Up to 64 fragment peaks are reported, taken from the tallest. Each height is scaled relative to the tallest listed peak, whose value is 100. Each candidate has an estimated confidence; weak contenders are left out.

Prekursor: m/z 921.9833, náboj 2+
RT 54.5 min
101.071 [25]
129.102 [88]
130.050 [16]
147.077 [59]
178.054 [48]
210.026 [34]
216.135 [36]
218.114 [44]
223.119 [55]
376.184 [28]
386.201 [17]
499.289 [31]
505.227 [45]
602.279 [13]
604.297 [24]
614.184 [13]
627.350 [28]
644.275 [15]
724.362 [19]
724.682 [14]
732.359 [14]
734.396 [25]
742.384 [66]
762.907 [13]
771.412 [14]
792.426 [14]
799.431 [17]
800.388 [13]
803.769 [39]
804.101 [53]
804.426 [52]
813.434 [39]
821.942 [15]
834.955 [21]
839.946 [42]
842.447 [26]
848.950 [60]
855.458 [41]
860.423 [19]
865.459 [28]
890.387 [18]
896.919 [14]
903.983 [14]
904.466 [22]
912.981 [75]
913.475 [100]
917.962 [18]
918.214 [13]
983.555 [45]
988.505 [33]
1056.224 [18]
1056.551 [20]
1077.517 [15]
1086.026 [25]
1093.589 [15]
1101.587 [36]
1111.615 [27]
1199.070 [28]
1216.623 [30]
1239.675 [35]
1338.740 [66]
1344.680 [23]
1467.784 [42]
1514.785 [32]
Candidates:
  (+42.01)-ASKGLQDLKQQVEGTAQ - confident, 99%
Formula: C77H131N23O29 | Error: +2.0 ppm | Bond coverage: 16 of 16 | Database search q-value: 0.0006 | Protein match: Adipogenesis regulatory factor (ADIRF, Q15847) | Residues: 2-18 | Protein's organism: Homo sapiens
Identified fragments: 101.071: imm(Q); 130.050: y1-NH3; 147.077: y1; 216.135: int(SK); 218.114: y2; 376.184: y4; 386.201: b4; 499.289: b5; 505.227: y5; 604.297: y6; 627.350: b6; 724.362: b7-H2O; 732.359: y7; 734.396: b13^2; 742.384: b7; 762.907: b14^2; 804.426: b15-H2O^2; 813.434: b15^2; 821.942: y15^2; 839.946: b16-H2O^2; 848.950: b16^2; 855.458: b8; 860.423: y8; 865.459: y16^2; 912.981: prec-H2O^2; 913.475: prec-NH3^2; 983.555: b9; 988.505: y9; 1101.587: y10; 1111.615: b10; 1216.623: y11; 1239.675: b11; 1338.740: b12; 1344.680: y12; 1467.784: b13; 1514.785: y14

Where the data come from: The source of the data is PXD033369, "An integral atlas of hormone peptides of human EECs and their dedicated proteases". Origin (species): Homo sapiens. Experimental condition: genotype: CPE knockout. Which protease was used? None; the peptides were measured undigested. Data acquired on Orbitrap Exploris 480.